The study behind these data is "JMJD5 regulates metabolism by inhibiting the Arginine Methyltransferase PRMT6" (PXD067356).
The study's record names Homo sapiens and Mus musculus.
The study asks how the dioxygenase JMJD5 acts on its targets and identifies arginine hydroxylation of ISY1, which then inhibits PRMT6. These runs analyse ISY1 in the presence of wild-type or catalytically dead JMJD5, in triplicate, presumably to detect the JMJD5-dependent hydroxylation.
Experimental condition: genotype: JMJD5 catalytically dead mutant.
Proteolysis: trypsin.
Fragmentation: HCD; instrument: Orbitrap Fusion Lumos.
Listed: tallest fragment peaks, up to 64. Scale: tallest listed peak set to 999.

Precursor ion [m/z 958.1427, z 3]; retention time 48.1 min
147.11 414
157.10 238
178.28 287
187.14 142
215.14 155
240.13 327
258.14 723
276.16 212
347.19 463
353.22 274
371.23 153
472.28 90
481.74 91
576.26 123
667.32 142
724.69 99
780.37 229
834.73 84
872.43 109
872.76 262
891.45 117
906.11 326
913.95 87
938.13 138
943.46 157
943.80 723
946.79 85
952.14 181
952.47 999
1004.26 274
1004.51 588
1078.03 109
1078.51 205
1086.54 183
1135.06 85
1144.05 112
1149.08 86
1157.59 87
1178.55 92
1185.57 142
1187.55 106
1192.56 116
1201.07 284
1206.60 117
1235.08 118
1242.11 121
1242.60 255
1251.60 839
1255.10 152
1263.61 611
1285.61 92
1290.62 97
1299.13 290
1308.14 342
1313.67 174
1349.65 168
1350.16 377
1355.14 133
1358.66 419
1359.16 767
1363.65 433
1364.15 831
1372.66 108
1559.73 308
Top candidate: [Carbamyl]-ITITNDQNRLTPEEIERMVNDAEK
Certainty: 80%
Next best: -
Neutral mass: 2871.406 Da
Assigned peaks: 147.11 = y1, 157.10 = b1, 187.14 = int(TI-CO), 215.14 = int(TI), 240.13 = b2-H2O, 258.14 = b2, 276.16 = y2, 347.19 = y3, 353.22 = b3-H2O, 371.23 = b3, 472.28 = b4, 481.74 = y8++, 576.26 = y5, 667.32 = y11++, 780.37 = y13++, 834.73 = y21+++, 872.43 = y22+++, 872.76 = y22+++ isotope, 891.45 = b15++, 906.11 = y23+++, 952.14 = precursor-H2O+++, 952.47 = precursor-NH3+++, 1078.03 = y18-NH3++, 1086.54 = y18++, 1135.06 = y19-H2O++, 1144.05 = y19++, 1149.08 = b19++, 1192.56 = y20-NH3++, 1201.07 = y20++, 1242.60 = y21-H2O++, 1251.60 = y21++, 1255.10 = b21-NH3++, 1263.61 = b21++, 1290.62 = b22-NH3++, 1299.13 = b22++, 1308.14 = y22++, 1313.67 = b11, 1349.65 = y23-H2O++, 1350.16 = y23-NH3++, 1355.14 = b23-NH3++, 1358.66 = y23++, 1359.16 = y23++ isotope, 1363.65 = b23++, 1364.15 = b23++ isotope, 1559.73 = y13